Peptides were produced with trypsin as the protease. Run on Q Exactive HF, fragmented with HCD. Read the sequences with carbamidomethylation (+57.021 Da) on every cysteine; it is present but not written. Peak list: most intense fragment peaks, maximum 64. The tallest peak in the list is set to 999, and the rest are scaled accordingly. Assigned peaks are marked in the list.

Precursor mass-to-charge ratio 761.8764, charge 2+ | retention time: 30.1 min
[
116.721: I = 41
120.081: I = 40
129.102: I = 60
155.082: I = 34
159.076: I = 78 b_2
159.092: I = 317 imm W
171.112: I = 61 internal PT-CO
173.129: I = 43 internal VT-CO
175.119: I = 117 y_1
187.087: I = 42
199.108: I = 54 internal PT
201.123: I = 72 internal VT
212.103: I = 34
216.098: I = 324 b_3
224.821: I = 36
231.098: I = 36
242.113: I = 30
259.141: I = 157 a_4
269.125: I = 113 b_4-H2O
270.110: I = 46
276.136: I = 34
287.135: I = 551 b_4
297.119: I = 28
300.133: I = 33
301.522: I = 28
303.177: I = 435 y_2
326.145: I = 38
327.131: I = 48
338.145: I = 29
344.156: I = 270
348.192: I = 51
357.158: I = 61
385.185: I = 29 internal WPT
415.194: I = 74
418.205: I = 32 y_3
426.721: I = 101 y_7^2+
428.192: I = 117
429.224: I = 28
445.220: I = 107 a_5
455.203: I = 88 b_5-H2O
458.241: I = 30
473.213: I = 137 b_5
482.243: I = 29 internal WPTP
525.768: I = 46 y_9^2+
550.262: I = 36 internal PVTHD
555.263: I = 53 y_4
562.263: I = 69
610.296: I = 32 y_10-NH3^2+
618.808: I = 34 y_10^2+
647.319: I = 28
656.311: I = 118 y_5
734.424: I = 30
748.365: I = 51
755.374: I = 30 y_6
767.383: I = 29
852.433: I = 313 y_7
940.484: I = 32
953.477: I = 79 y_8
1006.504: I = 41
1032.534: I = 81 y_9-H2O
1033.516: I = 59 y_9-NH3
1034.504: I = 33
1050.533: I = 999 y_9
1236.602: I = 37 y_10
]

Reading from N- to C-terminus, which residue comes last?
Residue: arginine (R).

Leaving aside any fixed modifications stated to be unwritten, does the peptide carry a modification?
No, there is none to report.

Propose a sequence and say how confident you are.
1. TGGAWPTPVTHDQR - almost certain, 99%